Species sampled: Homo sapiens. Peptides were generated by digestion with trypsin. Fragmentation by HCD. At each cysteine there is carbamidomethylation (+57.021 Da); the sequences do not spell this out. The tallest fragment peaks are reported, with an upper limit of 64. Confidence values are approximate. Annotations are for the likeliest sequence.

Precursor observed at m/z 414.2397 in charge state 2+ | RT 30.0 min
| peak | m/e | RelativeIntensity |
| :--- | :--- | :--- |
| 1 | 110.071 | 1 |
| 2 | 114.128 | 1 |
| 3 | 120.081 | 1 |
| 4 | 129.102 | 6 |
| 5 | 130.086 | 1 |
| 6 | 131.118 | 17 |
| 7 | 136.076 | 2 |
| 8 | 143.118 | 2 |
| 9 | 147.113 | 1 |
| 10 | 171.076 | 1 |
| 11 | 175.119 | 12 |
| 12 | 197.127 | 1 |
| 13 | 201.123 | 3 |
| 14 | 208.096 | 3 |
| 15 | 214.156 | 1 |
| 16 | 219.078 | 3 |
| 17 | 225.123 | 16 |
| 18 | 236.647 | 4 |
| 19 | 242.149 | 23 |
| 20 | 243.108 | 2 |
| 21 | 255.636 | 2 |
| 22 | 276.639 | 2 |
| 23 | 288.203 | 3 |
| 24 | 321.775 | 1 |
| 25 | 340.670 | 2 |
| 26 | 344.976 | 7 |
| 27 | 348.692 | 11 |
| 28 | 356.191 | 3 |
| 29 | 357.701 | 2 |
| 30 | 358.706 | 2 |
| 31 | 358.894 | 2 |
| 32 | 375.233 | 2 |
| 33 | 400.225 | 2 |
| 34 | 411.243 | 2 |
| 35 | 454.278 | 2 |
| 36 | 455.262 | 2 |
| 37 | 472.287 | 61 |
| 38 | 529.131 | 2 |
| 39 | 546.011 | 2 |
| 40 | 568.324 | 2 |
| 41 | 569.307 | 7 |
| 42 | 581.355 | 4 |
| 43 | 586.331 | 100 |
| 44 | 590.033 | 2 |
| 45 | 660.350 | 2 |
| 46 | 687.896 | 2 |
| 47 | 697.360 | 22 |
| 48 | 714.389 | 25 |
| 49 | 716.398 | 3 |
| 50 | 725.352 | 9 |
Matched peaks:
y1	175.12
y2	288.20
y3	375.23
y4	472.29
y4(2+)	236.65
y5	586.33
y6	714.39
y6(2+)	357.70
b2	242.15
b3	356.19
y4-H2O	454.28
y4-NH3	455.26
y5-H2O	568.32
y5-NH3	569.31
y6-NH3	697.36
y6-H2O(2+)	348.69
b2-NH3	225.12
a2	214.16
internal-SL	201.12
internal-QN	243.11
Putative peptide: IQNPSLR
Assignment confidence: 99%
Other contenders: nothing close
Modifications: none
Precursor error: -1.5 ppm
Order not shown by the fragments: none